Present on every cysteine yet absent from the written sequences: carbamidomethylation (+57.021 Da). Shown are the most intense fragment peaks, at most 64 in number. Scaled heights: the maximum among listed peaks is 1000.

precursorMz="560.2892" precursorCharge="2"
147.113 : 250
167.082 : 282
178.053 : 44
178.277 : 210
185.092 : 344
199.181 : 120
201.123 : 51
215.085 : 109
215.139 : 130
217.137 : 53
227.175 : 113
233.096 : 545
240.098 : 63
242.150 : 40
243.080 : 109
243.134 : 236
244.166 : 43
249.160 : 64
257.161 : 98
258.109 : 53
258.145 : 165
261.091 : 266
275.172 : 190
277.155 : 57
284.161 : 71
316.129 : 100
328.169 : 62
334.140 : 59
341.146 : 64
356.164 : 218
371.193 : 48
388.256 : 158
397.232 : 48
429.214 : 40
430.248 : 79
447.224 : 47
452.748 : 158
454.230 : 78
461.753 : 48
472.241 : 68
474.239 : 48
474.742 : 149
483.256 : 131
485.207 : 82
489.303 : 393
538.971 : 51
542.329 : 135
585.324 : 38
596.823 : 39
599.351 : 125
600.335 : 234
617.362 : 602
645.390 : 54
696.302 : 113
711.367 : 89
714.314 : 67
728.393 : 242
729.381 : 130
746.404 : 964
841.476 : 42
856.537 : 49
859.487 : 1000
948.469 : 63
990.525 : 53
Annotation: [(147.113, "y1+"), (275.172, "y2+"), (388.256, "y3+"), (489.303, "y4+"), (617.362, "y5+"), (746.404, "y6+"), (859.487, "y7+"), (430.248, "y7++"), (990.525, "y8+"), (261.091, "b2+"), (257.161, "y2-H2O+"), (258.145, "y2-NH3+"), (599.351, "y5-H2O+"), (600.335, "y5-NH3+"), (728.393, "y6-H2O+"), (729.381, "y6-NH3+"), (841.476, "y7-H2O+"), (243.080, "b2-H2O+"), (356.164, "b3-H2O+"), (485.207, "b4-H2O+"), (714.314, "b6-H2O+"), (233.096, "a2+"), (215.139, "TL internal"), (240.098, "EQ-H2O internal"), (242.150, "LQ internal"), (243.134, "LE internal"), (258.109, "EQ internal"), (371.193, "LEQ internal"), (472.241, "LEQT internal")]
Leading candidate: EMLEQTLQK, near certain, 99%
Chemical formula: C47H82N12O17S; Monoisotopic mass: 1118.5642 Da; Error: -0.3 ppm; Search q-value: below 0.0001; Protein: Centlein (CNTLN, Q9NXG0); Position in protein: 685-693; Protein's organism: Homo sapiens; Observed mass: 1118.564 Da; Order not fixed by the main ion series: none

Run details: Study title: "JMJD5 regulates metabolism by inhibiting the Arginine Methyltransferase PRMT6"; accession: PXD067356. Organisms in this study: Homo sapiens and Mus musculus. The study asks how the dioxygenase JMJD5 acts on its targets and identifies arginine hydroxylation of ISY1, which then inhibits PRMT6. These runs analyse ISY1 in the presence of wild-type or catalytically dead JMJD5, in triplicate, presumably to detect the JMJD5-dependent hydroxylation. Conditions of this sample: genotype: JMJD5 catalytically dead mutant. Enzymatic digestion was performed using trypsin. Instrument: Orbitrap Fusion Lumos, HCD.